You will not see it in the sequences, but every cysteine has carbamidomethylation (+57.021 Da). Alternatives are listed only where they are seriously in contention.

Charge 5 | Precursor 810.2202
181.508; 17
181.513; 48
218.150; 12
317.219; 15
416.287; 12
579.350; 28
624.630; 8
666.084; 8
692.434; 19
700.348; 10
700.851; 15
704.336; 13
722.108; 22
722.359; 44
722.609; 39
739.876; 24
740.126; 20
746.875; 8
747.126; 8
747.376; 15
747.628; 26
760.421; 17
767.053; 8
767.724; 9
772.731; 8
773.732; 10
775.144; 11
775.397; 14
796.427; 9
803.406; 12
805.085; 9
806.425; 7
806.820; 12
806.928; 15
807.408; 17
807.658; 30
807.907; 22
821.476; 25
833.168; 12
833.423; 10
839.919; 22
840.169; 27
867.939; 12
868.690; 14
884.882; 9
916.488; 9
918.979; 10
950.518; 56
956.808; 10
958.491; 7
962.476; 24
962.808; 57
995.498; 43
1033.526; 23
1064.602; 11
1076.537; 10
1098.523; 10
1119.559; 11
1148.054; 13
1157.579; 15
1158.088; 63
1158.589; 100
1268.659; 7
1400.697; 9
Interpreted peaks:
y2: 218.150
y3: 317.219
y4: 416.287
y5: 579.350
y6: 692.434
y7: 821.476
y8: 950.518
b26 3+: 962.476
b27 3+: 995.498
parent-NH3 5+: 806.820
b26 3+ isotope: 962.808
Peptide candidates:
- FDISKVPDIYDSAKYDAIHNGHLGLDVLEELYVVAK [0.90]
Theoretical neutral mass: 4046.0677 Da | Precursor error: -0.8 ppm | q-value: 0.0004 | Precursor neutral mass: 4046.065 Da | Order taken from the database: F1-D26, A35-K36

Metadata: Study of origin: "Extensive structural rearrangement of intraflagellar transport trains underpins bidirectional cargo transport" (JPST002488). Sample origin: Chlamydomonas reinhardtii. Conditions of this sample: strain: CC-4422 (dhc1b-3, mt+); genotype: dhc1b-3 temperature-sensitive dynein-2 heavy chain mutant; material: cilia; treatment: 34 °C for 10 hours, in situ DSSO cross-linking; medium: Tris-acetate-phosphate (TAP); extract: DSSO cross-linked peptides, size exclusion chromatography fraction; fraction: SEC A4. Cleavage enzyme: trypsin. The experiment used Orbitrap Eclipse as its mass spectrometer.